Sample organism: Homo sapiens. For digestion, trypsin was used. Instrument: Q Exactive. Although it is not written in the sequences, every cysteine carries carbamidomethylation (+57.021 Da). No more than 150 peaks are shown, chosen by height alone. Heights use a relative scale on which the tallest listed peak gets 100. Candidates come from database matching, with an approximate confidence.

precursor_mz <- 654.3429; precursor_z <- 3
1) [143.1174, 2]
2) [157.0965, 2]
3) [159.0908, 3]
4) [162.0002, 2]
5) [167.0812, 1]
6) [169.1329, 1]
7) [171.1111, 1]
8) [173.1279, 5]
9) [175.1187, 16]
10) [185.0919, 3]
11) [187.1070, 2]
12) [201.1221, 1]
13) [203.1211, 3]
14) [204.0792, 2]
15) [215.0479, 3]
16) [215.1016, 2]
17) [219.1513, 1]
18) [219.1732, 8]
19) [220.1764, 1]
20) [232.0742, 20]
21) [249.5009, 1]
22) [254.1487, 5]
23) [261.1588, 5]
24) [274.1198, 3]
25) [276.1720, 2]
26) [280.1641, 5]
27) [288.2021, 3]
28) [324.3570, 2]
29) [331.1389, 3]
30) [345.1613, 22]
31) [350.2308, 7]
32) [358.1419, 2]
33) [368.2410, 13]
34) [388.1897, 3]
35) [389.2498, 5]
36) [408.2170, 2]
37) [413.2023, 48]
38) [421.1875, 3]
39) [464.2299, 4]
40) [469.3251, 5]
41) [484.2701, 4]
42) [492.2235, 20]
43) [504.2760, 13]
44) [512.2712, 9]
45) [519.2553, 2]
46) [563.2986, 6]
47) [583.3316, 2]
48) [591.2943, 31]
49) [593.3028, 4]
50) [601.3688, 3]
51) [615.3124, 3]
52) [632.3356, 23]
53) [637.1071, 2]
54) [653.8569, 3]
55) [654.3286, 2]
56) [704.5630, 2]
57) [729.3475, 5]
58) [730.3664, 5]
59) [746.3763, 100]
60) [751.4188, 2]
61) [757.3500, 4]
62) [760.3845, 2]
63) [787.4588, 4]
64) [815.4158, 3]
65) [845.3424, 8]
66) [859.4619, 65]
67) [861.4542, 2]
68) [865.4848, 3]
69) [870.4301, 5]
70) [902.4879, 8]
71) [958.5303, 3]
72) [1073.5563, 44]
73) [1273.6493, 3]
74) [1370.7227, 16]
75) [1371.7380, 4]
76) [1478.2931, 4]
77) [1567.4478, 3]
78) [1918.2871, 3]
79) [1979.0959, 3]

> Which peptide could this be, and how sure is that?
ACLFVPSIDVLNQN[Deamidated]TLR
Reliability: very high

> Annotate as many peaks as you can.
157.0965 [int(PS-CO)]; 167.0812 [int(PS-H2O)]; 173.1279 [int(SI-CO)]; 175.1187 [y1]; 185.0919 [int(PS)]; 187.1070 [int(DV-CO)]; 201.1221 [int(SI)]; 204.0792 [a2]; 215.1016 [int(DV)]; 232.0742 [b2]; 261.1588 [int(LF)]; 274.1198 [int(CL)]; 288.2021 [y2]; 345.1613 [b3]; 389.2498 [y3]; 413.2023 [int(PSID)]; 421.1875 [int(CLF)]; 464.2299 [a4]; 492.2235 [b4]; 504.2760 [y4]; 512.2712 [int(PSIDV)]; 563.2986 [a5]; 591.2943 [b5]; 615.3124 [y5-NH3]; 632.3356 [y5]; 729.3475 [y6-NH3]; 746.3763 [y6]; 859.4619 [y7]; 958.5303 [y8]; 1073.5563 [y9]; 1370.7227 [y12]

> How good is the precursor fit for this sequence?
The theoretical m/z is 654.3435, which gives an error of -1.0 ppm.